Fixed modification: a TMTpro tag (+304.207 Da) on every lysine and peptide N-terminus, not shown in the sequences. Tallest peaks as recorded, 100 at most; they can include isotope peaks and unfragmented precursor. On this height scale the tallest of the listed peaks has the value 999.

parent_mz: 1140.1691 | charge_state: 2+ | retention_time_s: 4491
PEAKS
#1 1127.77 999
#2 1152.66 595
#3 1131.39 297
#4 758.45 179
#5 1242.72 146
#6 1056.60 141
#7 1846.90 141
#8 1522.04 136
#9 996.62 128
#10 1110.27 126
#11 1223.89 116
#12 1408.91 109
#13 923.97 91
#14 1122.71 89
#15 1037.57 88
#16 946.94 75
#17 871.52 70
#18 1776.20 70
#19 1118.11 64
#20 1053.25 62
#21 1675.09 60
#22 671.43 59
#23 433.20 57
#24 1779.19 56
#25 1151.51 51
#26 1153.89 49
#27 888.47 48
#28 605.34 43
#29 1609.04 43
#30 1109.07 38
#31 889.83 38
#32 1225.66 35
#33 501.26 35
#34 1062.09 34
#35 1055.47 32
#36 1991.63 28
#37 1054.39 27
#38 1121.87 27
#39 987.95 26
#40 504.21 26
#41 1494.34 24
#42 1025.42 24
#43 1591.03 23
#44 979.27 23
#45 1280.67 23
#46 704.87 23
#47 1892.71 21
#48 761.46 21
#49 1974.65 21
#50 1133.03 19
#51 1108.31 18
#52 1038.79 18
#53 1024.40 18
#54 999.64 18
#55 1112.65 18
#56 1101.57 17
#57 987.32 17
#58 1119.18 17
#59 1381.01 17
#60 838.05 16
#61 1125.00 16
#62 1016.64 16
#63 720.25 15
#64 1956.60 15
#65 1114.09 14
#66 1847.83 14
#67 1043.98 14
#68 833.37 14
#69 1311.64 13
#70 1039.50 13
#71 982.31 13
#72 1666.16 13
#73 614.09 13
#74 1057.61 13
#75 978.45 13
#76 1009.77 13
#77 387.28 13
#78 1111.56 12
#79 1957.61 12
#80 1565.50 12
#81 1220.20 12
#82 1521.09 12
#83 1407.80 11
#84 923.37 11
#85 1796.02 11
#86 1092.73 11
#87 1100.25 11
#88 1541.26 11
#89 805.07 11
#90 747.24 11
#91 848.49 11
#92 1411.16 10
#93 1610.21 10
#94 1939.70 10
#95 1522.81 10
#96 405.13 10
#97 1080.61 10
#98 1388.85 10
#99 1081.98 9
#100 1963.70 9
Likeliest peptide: QATKDAGQISGLNVLR
Chance of being right: 99%
Modified residues: only the fixed ones; Chemical formula: C86[13C]14H173N25[15N]4O30; Theoretical neutral mass: 2278.3254 Da; Mass error: -0.8 ppm; Share of listed intensity explained: 73%; Bond coverage: 13 of 15; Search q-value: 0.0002; From protein: Stress-70 protein, mitochondrial (Hspa9, P38647); Protein positions: 203-218; Species: Mus musculus
Annotated peaks: 501.26 = y4; 671.43 = y6; 758.45 = y7; 871.52 = y8; 1056.60 = y10; 1127.77 = y11; 1242.72 = y12; 1675.09 = y13; 1776.20 = y14; 888.47 = y14 2+; 1846.90 = y15; 923.97 = y15 2+; 433.20 = b1; 504.21 = b2; 605.34 = b3; 1037.57 = b4; 1152.66 = b5; 1223.89 = b6; 1280.67 = b7; 1408.91 = b8; 1522.04 = b9; 761.46 = b9 2+; 1609.04 = b10; 1779.19 = b12; 996.62 = b14 2+; 1053.25 = b15 2+; 1225.66 = y12-NH3; 1591.03 = b10-H2O; 1131.39 = precursor-H2O 2+; 1057.61 = y10 isotope; 1610.21 = b10 isotope; 1847.83 = y15 isotope

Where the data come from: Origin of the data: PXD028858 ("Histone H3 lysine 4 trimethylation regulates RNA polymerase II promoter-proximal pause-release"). Sample source (organism): Mus musculus. Recorded for this sample: strain: E14 embryonic stem cells, DPY30-mAID; material: cells; extract: immunoprecipitate; mixed conditions: vehicle (DMSO) 0 h and auxin 8 h; anti-RNA polymerase II and IgG control pull-downs. Protease used: trypsin. Note that the data were acquired on Orbitrap Fusion Lumos with CID fragmentation. Fragment m/z values are accurate only to about 0.5.